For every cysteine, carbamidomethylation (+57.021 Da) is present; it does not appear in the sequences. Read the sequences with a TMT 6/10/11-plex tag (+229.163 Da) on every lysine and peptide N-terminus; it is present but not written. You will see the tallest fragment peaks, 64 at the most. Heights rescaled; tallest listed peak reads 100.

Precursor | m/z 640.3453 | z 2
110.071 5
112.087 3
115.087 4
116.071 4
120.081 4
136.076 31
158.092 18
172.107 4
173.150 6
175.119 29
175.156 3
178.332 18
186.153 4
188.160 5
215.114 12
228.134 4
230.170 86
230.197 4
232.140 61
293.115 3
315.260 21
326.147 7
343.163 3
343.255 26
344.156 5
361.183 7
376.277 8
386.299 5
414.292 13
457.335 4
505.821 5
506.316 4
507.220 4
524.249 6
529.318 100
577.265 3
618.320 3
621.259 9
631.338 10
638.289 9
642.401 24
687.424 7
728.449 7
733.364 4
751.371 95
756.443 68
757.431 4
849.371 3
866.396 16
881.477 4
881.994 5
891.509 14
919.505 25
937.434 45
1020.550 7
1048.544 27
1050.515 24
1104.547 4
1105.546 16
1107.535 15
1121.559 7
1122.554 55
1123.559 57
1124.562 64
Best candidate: LADINYEGR, probability 0.99
Formula: C53[13C]4H91N14[15N]O18
Precursor error: -0.8 ppm
Intensity explained: 69%
Cleavages seen: 8 of 8
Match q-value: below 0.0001
Protein match: Nuclear pore complex protein Nup98-Nup96 (NUP98, P52948)
Location: 843-851
Species: Homo sapiens
Order not fixed by the main ion series: none
Interpreted peaks: 175.119 y_1, 232.140 y_2, 361.183 y_3, 524.249 y_4, 638.289 y_5, 751.371 y_6, 866.396 y_7, 937.434 y_8, 343.255 b_1, 414.292 b_2, 529.318 b_3, 642.401 b_4, 756.443 b_5, 919.505 b_6, 1048.544 b_7, 158.092 y_1-NH3, 215.114 y_2-NH3, 344.156 y_3-NH3, 507.220 y_4-NH3, 621.259 y_5-NH3, 733.364 y_6-H2O, 849.371 y_7-NH3, 315.260 a_1, 386.299 a_2, 728.449 a_5, 891.509 a_6, 1020.550 a_7, 631.338 prec-H2O^2, 228.134 internal IN, 293.115 internal YE, 343.163 internal DIN, 112.087 immonium R-NH3, 136.076 immonium Y, 230.170 cleaved tag

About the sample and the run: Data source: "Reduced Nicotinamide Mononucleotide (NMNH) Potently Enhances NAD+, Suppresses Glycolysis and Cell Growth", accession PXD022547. Origin (species): Homo sapiens. The sample: material: cultured cells. The digesting enzyme was trypsin. Which instrument and fragmentation? Orbitrap Fusion Lumos and HCD.